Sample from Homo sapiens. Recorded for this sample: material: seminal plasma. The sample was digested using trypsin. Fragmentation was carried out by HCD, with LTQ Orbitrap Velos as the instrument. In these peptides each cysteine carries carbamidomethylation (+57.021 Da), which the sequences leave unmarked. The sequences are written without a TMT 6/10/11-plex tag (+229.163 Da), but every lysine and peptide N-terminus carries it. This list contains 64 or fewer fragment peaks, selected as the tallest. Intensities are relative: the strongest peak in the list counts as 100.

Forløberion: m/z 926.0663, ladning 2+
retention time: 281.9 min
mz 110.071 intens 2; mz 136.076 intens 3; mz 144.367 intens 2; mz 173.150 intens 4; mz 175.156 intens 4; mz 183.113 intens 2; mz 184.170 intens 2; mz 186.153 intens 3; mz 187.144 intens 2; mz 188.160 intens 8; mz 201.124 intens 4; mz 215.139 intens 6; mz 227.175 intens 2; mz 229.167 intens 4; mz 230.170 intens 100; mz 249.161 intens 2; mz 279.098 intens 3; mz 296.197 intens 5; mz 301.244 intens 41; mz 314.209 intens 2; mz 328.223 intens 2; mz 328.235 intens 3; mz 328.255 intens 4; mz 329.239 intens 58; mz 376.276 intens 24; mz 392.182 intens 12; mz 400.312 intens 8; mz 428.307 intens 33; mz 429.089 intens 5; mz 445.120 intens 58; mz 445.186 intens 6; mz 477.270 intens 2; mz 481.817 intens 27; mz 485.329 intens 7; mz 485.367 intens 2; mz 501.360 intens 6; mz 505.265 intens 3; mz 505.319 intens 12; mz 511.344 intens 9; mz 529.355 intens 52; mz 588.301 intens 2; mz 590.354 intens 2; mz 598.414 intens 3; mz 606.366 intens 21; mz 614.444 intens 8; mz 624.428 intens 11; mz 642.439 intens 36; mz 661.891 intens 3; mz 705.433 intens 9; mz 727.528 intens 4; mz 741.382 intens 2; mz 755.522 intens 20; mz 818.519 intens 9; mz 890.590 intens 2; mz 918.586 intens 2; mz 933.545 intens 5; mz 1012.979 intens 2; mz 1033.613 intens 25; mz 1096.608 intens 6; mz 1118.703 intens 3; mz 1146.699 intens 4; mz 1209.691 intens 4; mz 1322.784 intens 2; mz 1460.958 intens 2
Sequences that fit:
1. VVTLLYDLVTEK	confident
Molecular formula: C81[13C]8H149N15[15N]2O24; Calculated mass: 1850.1170 Da; Precursor error: +0.5 ppm; Intensity explained: 78%; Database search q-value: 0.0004; Organism: Homo sapiens
Peak annotations:
mz,ion
136.076,Imm-Y
183.113,int(VT-H2O)
187.144,int(TL-CO)
201.124,int(VT)
215.139,int(TL)
227.175,int(LL)
230.170,intact tag
279.098,int(YD)
296.197,int(VTL-H2O)
301.244,a1+
314.209,int(VTL)
328.223,int(TLL)
329.239,b1+
376.276,y1+
392.182,int(LYD)
400.312,a2+
428.307,b2+
501.360,a3+
505.265,int(LLYD)
505.319,y2+
511.344,b3-H2O+
529.355,b3+
606.366,y3+
614.444,a4+
624.428,b4-H2O+
642.439,b4+
661.891,y9++
705.433,y4+
727.528,a5+
755.522,b5+
818.519,y5+
890.590,a6+
918.586,b6+
933.545,y6+
1033.613,b7+
1096.608,y7+
1118.703,a8+
1146.699,b8+
1209.691,y8+
1322.784,y9+